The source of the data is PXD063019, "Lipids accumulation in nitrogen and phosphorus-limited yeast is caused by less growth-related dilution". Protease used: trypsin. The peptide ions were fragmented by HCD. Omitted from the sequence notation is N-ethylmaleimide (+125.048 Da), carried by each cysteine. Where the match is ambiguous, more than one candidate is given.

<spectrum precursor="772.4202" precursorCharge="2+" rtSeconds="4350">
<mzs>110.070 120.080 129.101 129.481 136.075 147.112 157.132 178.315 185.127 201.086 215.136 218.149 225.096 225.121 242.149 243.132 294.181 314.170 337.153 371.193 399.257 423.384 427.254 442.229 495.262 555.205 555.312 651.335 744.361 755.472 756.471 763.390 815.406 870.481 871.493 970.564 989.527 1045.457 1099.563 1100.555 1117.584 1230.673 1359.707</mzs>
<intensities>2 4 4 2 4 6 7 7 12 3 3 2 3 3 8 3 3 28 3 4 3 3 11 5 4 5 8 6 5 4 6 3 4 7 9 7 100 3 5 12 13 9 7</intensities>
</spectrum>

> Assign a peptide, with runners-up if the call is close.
{"LAELQPQIEEFVK": "99%"}

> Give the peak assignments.
y1 +K at 147.112; y5 at 651.335; y8 +PQI at 989.527; y8++ at 495.262; y9 +Q at 1117.584; y10 +L at 1230.673; y11 +E at 1359.707; b2 +LA at 185.127; b3 +E at 314.170; b4 +L at 427.254; b5 +Q at 555.312; y1-H2O at 129.101; y9-H2O at 1099.563; y9-NH3 at 1100.555; b7-NH3 at 763.390; a2 at 157.132; a4 at 399.257; internal AE at 201.086; internal EL-H2O at 225.121; internal LQ at 242.149; internal EL at 243.132; internal ELQ at 371.193; internal AELQ at 442.229; imm F at 120.080